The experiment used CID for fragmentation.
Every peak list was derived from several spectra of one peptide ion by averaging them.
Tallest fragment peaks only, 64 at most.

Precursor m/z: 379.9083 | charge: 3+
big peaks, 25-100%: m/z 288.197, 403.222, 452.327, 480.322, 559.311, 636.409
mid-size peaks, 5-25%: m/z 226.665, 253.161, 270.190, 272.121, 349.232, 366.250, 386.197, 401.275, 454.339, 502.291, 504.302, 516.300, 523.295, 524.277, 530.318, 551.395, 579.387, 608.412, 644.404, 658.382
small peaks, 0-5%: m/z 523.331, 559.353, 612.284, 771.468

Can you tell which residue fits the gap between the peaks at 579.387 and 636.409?
Here the gap is 57.022, a match for glycine (G) with its residue mass of 57.021.

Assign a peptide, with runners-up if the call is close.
{"LRPLVGVDIR": "confident"}

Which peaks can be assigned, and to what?
* 559.31 = y5+
* 452.33 = a4+
* 480.32 = b4+
* 403.22 = y3+
* 636.41 = b6+
* 288.20 = y2+
* 608.41 = a6+
* 658.38 = y6+
* 253.16 = b2-NH3+
* 579.39 = b5+
* 349.23 = b3-H2O+
* 502.29 = y4+
* 272.12 = internal GVD
* 504.30 = y9-NH3++
* 386.20 = y3-NH3+
* 551.40 = a5+
* 270.19 = b2+
* 771.47 = y7+

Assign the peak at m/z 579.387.
The peak at m/z 579.387 belongs to b5+, i.e. the first 5 residues (LRPLV), charge 1+.

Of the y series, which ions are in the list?
y2, y3, y4, y5, y6 and y7.